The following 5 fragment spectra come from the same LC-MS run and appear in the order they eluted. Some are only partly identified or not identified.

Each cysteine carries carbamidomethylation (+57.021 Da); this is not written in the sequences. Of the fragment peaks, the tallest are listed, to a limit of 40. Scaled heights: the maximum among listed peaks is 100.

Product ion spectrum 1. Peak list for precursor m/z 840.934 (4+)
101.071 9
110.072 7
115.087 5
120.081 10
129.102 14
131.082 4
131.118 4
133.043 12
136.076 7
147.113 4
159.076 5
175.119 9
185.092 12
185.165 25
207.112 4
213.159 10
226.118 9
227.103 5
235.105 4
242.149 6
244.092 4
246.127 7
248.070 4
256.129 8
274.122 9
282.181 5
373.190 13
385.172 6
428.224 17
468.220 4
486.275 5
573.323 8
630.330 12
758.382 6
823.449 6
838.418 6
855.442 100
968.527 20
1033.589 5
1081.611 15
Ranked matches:
  VICILSHPIKNTNDAN[Deamidated]SCQIIIPQNQVNR: doubtful, 25%
  VICILSHPIKNTN[Deamidated]DANSCQIIIPQNQVNR: doubtful, 25%
  VICILSHPIKN[Deamidated]TNDANSCQIIIPQNQVNR: doubtful, 25%
  VICILSHPIKNTNDANSCQ[Deamidated]IIIPQNQVNR: doubtful, 15%
Labelled peaks for the first candidate:
101.071 9 immonium Q
110.072 7 immonium H
115.087 5 none
120.081 10 none
129.102 14 none
131.082 4 none
131.118 4 none
133.043 12 immonium C(cam)
136.076 7 none
147.113 4 none
159.076 5 none
175.119 9 y1
185.092 12 none
185.165 25 a2
207.112 4 none
213.159 10 b2
226.118 9 int. PQ
227.103 5 none
235.105 4 none
242.149 6 int. QI
244.092 4 none
246.127 7 int. IC-CO
248.070 4 int. SC
256.129 8 none
274.122 9 int. IC
282.181 5 none
373.190 13 b3
385.172 6 none
428.224 17 y7(2+)
468.220 4 int. PQNQ
486.275 5 b4
573.323 8 none
630.330 12 y5
758.382 6 none
823.449 6 b7
838.418 6 y7-NH3
855.442 100 y7
968.527 20 y8
1033.589 5 b9
1081.611 15 y9

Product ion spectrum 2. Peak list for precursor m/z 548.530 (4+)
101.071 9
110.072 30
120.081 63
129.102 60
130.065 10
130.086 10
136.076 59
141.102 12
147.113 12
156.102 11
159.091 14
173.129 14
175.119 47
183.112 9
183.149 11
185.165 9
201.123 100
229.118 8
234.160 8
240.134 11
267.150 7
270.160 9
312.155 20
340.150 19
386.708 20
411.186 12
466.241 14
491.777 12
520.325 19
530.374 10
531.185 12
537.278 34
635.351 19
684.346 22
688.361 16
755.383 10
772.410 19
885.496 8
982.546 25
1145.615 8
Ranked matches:
  DIEKACQSIYPLHDVFVR with an M+1 precursor: fairly confident, 85%
Labelled peaks:
101.071 9 immonium Q
110.072 30 immonium H
120.081 63 immonium F
129.102 60 none
130.065 10 none
130.086 10 none
136.076 59 immonium Y
141.102 12 none
147.113 12 none
156.102 11 none
159.091 14 none
173.129 14 none
175.119 47 y1
183.112 9 none
183.149 11 none
185.165 9 none
201.123 100 a2
229.118 8 b2
234.160 8 none
240.134 11 none
267.150 7 none
270.160 9 none
312.155 20 none
340.150 19 b3-H2O
386.708 20 y6(2+)
411.186 12 none
466.241 14 none
491.777 12 y8(2+)
520.325 19 y4
530.374 10 none
531.185 12 none
537.278 34 none
635.351 19 y5
684.346 22 none
688.361 16 none
755.383 10 y6-NH3
772.410 19 y6
885.496 8 y7
982.546 25 y8
1145.615 8 y9

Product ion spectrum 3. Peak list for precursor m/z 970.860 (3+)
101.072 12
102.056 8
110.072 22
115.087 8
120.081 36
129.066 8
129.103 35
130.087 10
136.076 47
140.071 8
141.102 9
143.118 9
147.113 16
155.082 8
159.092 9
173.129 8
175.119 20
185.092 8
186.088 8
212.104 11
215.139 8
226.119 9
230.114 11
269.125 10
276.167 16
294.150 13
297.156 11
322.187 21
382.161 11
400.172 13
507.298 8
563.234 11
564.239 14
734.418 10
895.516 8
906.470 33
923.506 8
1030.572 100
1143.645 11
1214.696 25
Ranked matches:
  QTVNRGPGLGSTQGQTIALPAQGLIEFR with an M+1 precursor: fairly confident, 90%
Labelled peaks:
101.072 12 a1
102.056 8 immonium E
110.072 22 none
115.087 8 none
120.081 36 immonium F
129.066 8 none
129.103 35 none
130.087 10 none
136.076 47 none
140.071 8 none
141.102 9 none
143.118 9 none
147.113 16 none
155.082 8 int. GP
159.092 9 none
173.129 8 none
175.119 20 y1
185.092 8 none
186.088 8 int. QG
212.104 11 b2-H2O
215.139 8 int. TI
226.119 9 y3(2+)
230.114 11 b2
269.125 10 none
276.167 16 none
294.150 13 none
297.156 11 int. PAQ
322.187 21 y2
382.161 11 none
400.172 13 none
507.298 8 none
563.234 11 none
564.239 14 none
734.418 10 y6
895.516 8 a9
906.470 33 b9-NH3
923.506 8 b9
1030.572 100 y9
1143.645 11 y10
1214.696 25 y11

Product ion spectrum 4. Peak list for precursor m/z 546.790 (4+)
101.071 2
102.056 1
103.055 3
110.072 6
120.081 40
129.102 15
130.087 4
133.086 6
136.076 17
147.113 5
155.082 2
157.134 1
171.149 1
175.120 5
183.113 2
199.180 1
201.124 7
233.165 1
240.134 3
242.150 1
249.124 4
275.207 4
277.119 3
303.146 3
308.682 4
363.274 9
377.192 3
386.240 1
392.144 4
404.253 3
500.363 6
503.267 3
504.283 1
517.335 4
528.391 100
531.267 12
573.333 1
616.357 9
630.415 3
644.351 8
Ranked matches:
  YRGPGIFEDLQ[Deamidated]NYILEKK: tentative, 45%
  YRGPGIFEDLQN[Deamidated]YILEKK: tentative, 45%
Labelled peaks for the first candidate:
101.071 2 none
102.056 1 immonium E
103.055 3 none
110.072 6 none
120.081 40 immonium F
129.102 15 y1-H2O
130.087 4 y1-NH3
133.086 6 none
136.076 17 immonium Y
147.113 5 y1
155.082 2 none
157.134 1 none
171.149 1 none
175.120 5 none
183.113 2 none
199.180 1 none
201.124 7 none
233.165 1 none
240.134 3 none
242.150 1 none
249.124 4 none
275.207 4 y2
277.119 3 none
303.146 3 b2-NH3
308.682 4 none
363.274 9 none
377.192 3 b3
386.240 1 y3-H2O
392.144 4 int. FED
404.253 3 y3
500.363 6 none
503.267 3 none
504.283 1 int. NYIL
517.335 4 y4
528.391 100 none
531.267 12 b5
573.333 1 none
616.357 9 a6
630.415 3 y5
644.351 8 b6

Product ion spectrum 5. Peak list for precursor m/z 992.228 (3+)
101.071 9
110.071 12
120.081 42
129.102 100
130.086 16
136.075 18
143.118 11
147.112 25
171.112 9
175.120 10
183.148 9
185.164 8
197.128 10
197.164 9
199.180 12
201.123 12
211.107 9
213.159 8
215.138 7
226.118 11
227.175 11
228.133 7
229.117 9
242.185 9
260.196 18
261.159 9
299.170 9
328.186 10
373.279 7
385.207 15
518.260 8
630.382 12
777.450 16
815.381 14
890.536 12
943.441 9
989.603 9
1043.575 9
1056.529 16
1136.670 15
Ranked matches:
  KLGGSQEDQIKNAIDKLFVLFGAEILK: fairly confident, 90%
Labelled peaks:
101.071 9 immonium Q
110.071 12 none
120.081 42 immonium F
129.102 100 y1-H2O
130.086 16 y1-NH3
136.075 18 none
143.118 11 none
147.112 25 y1
171.112 9 none
175.120 10 none
183.148 9 none
185.164 8 none
197.128 10 none
197.164 9 none
199.180 12 none
201.123 12 none
211.107 9 none
213.159 8 none
215.138 7 none
226.118 11 none
227.175 11 none
228.133 7 int. LGG
229.117 9 none
242.185 9 b2
260.196 18 y2
261.159 9 none
299.170 9 int. NAI
328.186 10 none
373.279 7 y3
385.207 15 none
518.260 8 none
630.382 12 y6
777.450 16 y7
815.381 14 b8
890.536 12 y8
943.441 9 b9
989.603 9 y9
1043.575 9 none
1056.529 16 b10
1136.670 15 y10

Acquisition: Source organism: Homo sapiens. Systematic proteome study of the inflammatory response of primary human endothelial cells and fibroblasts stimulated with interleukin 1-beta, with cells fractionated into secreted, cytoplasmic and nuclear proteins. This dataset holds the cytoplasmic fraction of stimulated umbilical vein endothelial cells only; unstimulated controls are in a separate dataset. The digestion used trypsin. Peptide fragmentation: HCD.